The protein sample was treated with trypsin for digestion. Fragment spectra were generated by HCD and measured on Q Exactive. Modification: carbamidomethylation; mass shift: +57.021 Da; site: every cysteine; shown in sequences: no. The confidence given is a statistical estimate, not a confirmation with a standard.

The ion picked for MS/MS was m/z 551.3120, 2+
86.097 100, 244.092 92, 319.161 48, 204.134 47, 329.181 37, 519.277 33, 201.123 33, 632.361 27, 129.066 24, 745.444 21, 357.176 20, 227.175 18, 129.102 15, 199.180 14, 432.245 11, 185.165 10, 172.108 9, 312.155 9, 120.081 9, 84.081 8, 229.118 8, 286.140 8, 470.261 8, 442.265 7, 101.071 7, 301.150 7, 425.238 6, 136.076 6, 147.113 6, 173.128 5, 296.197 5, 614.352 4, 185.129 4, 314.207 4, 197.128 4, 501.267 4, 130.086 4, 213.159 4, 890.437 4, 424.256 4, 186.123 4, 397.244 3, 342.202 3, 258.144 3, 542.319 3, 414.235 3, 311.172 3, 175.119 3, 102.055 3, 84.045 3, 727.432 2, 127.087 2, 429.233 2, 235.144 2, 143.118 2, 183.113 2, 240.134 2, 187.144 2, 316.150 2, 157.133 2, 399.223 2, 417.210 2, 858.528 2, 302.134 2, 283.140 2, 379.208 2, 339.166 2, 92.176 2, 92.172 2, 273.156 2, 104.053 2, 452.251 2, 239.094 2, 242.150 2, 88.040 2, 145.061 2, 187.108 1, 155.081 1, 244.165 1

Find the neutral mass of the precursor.
Neutral mass: 1100.609 Da; formula: (m/z − 1.00728) × 2.

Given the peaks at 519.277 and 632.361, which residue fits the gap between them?
Difference 113.084, in line with leucine or isoleucine (L/I) (residue mass 113.084).

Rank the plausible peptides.
LLNEIEDKK - 0.95

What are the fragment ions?
147.113 [y1] | 519.277 [y4] | 632.361 [y5] | 227.175 [b2] | 470.261 [b4] | 129.102 [y1-H2O] | 130.086 [y1-NH3] | 501.267 [y4-H2O] | 614.352 [y5-H2O] | 452.251 [b4-H2O] | 199.180 [a2] | 442.265 [a4] | 339.166 [internal LNE-H2O] | 357.176 [internal LNE] | 84.045 [immonium E-H2O] | 84.081 [immonium K-NH3] | 86.097 [immonium L/I] | 88.040 [immonium D] | 102.055 [immonium E]

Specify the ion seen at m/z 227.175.
The signal at m/z 227.175 is annotated b2: the first 2 residues (LL), charge 1+.

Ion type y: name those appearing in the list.
y1, y4 and y5.

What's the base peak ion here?
m/z 86.097, ion immonium L/I, the immonium ion of leucine or isoleucine.